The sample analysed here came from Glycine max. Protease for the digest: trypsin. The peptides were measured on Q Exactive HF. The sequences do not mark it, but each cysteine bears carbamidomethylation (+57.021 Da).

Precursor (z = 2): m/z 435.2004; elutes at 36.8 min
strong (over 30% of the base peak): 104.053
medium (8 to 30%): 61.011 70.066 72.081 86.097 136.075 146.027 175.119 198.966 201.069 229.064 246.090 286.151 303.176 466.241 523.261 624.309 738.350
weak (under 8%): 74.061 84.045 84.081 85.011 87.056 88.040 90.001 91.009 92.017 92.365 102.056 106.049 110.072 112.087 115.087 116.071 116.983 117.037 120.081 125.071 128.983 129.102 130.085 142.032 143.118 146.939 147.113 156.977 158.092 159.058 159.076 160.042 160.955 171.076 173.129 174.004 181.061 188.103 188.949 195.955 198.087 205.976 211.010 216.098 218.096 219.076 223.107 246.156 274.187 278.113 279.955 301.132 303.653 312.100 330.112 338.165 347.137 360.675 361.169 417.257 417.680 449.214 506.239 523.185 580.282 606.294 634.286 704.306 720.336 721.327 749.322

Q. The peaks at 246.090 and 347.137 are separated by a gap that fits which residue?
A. The peaks are 101.047 apart, matching threonine (T) with residue mass 101.048.

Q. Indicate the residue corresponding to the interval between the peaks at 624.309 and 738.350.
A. The residue mass of asparagine (N) is 114.043, which matches the gap of 114.041.

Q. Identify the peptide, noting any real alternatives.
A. MNTGYGAR
Match probability: 99%

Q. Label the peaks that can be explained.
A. {"Imm-M": 104.05, "y6": 624.31, "y5": 523.26, "y3": 303.18, "b2": 246.09, "Imm-Y": 136.08, "y1": 175.12, "y4": 466.24, "y7": 738.35, "b2-NH3": 229.06, "y3-NH3": 286.15, "y7-NH3": 721.33, "Imm-T": 74.06, "y1-NH3": 158.09, "y7-H2O^2": 360.68, "int NT": 216.10, "Imm-N": 87.06, "y7-NH3^2": 361.17, "a2": 218.10, "y7-H2O": 720.34, "y6-H2O": 606.29, "y5-NH3": 506.24, "y2": 246.16, "y4-NH3": 449.21, "int NT-H2O": 198.09, "int NT-CO": 188.10, "Imm-R-NH3": 112.09, "y6-H2O^2": 303.65, "b3": 347.14, "int GYG": 278.11, "b3-NH3": 330.11, "int TG": 159.08}